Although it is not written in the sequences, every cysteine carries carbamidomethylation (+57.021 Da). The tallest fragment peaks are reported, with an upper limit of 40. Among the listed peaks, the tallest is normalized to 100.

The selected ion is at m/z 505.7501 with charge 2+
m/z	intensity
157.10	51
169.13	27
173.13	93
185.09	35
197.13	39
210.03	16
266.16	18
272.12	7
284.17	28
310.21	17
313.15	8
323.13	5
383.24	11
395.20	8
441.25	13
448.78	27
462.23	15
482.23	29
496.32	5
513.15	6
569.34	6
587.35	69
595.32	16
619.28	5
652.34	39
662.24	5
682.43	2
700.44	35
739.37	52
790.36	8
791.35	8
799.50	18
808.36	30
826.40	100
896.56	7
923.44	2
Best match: SPSSGLSGYR (confidence 99%)
PTMs: none | Residues whose order the peaks leave open: G8-R10
Fragment matches:
- a2, 157.10
- b2, 185.09
- b3, 272.12
- y3, 395.20
- y9^2+, 462.23
- y4, 482.23
- y5, 595.32
- y6, 652.34
- y7, 739.37
- y8, 826.40

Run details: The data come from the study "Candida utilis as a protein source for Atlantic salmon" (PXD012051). Origin (species): Salmo salar. Sample details: material: blood plasma. Proteins were cut into peptides with trypsin. Spectra were acquired on Q Exactive.